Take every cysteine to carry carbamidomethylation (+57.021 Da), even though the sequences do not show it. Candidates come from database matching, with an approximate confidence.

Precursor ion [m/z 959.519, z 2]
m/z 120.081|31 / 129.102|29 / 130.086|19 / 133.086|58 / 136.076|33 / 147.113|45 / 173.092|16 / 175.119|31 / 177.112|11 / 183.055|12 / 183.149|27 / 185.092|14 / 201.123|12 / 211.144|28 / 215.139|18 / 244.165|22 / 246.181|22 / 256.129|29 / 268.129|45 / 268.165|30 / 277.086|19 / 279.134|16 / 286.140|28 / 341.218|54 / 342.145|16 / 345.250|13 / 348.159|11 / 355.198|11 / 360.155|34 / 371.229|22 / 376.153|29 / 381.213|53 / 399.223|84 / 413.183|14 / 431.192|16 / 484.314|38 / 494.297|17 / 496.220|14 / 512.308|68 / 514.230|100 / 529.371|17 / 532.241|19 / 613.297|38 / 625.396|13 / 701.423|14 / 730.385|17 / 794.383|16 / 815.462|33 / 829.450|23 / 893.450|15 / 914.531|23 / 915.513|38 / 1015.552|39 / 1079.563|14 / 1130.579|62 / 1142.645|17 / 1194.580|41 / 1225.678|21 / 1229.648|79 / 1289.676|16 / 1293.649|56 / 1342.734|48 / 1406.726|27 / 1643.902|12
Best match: IPSTLIVDSVVSALM(ox)NSR (secure)
Modifications: oxidation on M15; Formula: C82H144N22O28S; Organism: Spodoptera frugiperda; Precursor neutral mass: 1917.023 Da; Residues whose order the peaks leave open: I1-P2, S3-T4, S9-V10, S12-S17
Annotated peaks:
y1 175.119
y7 794.383
y8 893.450
y10 1079.563
y11 1194.580
y12 1293.649
y13 1406.726
b2 211.144
b4 399.223
b5 512.308
b6 625.396
y7-CH4SO 730.385
y8-CH4SO 829.450
y10-CH4SO 1015.552
y11-CH4SO 1130.579
y12-CH4SO 1229.648
y13-CH4SO 1342.734
y16-CH4SO 1643.902
b4-H2O 381.213
b5-H2O 494.297
a2 183.149
a4 371.229
a5 484.314
int PST-H2O 268.129
int PST 286.140

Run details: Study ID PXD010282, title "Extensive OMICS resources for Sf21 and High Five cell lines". Species listed for the study: Spodoptera frugiperda and Trichoplusia ni. Conditions of this sample: strain: Sf21; material: cells; extract: tryptic peptides, high pH reversed-phase prefractionated; method: MaxQuant Andromeda peak list, HCD FTMS. The protein sample was treated with trypsin for digestion. Charge deconvolution was applied to those fragments whose charge was readable.